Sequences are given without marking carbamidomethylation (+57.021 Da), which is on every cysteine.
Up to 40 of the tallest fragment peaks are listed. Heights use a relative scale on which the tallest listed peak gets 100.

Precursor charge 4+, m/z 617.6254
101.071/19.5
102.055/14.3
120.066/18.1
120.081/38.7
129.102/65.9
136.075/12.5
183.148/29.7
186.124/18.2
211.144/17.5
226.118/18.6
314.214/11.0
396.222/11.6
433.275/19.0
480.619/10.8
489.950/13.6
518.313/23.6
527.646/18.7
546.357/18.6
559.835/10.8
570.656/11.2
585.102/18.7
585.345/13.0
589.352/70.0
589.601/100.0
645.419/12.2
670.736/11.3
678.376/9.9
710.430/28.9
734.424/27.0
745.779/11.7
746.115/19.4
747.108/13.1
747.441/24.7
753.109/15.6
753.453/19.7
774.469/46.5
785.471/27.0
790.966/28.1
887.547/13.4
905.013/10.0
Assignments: {"y1 +T": 120.066, "y4 +KGK": 433.275, "y5 +L": 546.357, "y6 +V": 645.419, "y7 +E": 774.469, "y8 +I": 887.547, "y19+++": 710.430, "y20+++ +Q": 753.109, "y21+++ +P": 785.471, "y21++++": 589.352, "b2 +LP": 211.144, "b4 +QG": 396.222, "b13++": 734.424, "b13+++": 489.950, "b14++ +L": 790.966, "b14+++": 527.646, "y1-H2O": 102.055, "y6-H2O++": 314.214, "a2": 183.148, "KG internal": 186.124, "PQ internal": 226.118, "immonium Q": 101.071, "immonium F": 120.081, "y21++++ iso1": 589.601}
Sequence: LPQGLSFAKRLQQLIEVLKGKT
How sure: 0.99
Next best: none
Mods: none; Theoretical neutral mass: 2466.4686 Da; Backbone bonds with an ion: 11 of 21; Source protein: Acrosin (ACR, P10323); Residues: 378-399; Species: Homo sapiens; Measured neutral mass: 2466.472 Da

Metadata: Origin (species): Homo sapiens. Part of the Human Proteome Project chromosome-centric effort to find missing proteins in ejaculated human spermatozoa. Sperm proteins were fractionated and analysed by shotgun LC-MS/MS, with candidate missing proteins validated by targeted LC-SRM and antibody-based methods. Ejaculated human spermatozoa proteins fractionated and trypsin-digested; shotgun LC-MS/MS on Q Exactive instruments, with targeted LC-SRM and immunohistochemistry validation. Conditions of this sample: material: ejaculated spermatozoa. For these spectra the fragmentation method was HCD.